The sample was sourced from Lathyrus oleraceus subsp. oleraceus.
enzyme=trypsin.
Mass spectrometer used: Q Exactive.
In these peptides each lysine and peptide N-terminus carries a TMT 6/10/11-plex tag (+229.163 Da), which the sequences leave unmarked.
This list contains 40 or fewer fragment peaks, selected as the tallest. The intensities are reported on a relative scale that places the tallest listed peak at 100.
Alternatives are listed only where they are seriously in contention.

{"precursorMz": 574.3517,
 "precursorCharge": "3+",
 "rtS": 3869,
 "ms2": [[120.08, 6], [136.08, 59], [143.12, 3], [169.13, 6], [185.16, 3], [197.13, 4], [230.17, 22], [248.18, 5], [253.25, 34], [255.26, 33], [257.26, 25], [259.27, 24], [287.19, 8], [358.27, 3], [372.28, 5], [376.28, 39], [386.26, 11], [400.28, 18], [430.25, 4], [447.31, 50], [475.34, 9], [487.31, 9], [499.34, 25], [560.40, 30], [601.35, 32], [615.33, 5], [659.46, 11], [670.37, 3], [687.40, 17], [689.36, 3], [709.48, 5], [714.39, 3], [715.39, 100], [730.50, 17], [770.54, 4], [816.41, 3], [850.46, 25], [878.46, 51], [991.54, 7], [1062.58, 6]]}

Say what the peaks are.
715.39 b5; 136.08 imm Y; 878.46 b6; 447.31 y2; 376.28 y1; 601.35 b4; 560.40 y3; 850.46 a6; 230.17 cleaved tag; 400.28 b2; 730.50 y5; 687.40 a5; 659.46 y4; 487.31 b3; 287.19 b1; 991.54 b7; 1062.58 b8; 372.28 a2; 358.27 y1-H2O

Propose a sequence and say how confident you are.
GISNNYIAVLAK
Confidence in the match: 99%

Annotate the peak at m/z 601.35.
Identity of m/z 601.35: b4 - the first 4 residues (GISN), charge 1+.

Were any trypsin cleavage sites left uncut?
None were missed.